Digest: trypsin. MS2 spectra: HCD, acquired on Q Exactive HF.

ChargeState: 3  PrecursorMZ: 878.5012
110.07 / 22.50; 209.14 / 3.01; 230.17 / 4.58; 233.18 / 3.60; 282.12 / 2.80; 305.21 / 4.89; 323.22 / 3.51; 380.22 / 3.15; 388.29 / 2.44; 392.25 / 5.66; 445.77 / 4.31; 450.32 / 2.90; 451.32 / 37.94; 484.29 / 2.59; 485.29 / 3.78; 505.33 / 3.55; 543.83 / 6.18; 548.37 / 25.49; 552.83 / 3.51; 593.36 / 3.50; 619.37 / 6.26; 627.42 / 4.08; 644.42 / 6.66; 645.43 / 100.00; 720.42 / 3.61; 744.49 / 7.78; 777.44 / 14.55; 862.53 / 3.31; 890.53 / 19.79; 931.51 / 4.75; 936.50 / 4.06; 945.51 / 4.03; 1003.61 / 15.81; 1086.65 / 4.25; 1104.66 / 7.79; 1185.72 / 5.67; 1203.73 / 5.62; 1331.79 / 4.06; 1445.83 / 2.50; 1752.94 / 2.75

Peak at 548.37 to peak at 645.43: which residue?
Subtraction gives 97.06, which matches the residue mass of proline (P) (97.05).

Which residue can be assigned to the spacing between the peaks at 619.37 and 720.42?
Delta = 101.05; match: threonine (T) (residue mass 101.05).

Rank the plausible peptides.
1. [TMTpro]-SLNTGIITVQNYGSHVPPK[TMTpro], probability 99%

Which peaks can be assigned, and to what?
y(1) at 451.32; y(2) at 548.37; y(3) at 645.43; y(3)^2+ at 323.22; y(4) at 744.49; b(1) at 392.25; b(2) at 505.33; b(3) at 619.37; b(4) at 720.42; b(5) at 777.44; b(6) at 890.53; b(7) at 1003.61; b(8) at 1104.66; b(9) at 1203.73; b(10) at 1331.79; b(11) at 1445.83; b(14) at 1752.94; b(15)^2+ at 945.51; y(3)-18 at 627.42; b(8)-18 at 1086.65; b(9)-18 at 1185.72; b(15)-18^2+ at 936.50; a(6) at 862.53; GSH internal at 282.12; H immonium at 110.07; cleaved tag at 305.21

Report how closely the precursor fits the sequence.
Computed m/z 878.5017, giving -0.6 ppm error.

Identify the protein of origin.
Disintegrin and metalloproteinase domain-containing protein 10 (ADAM10, O14672), residues 357 to 375.

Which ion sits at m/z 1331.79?
m/z 1331.79, ion b(10), the first 10 residues (SLNTGIITVQ), charge 1+.

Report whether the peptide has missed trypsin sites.
Count: 0.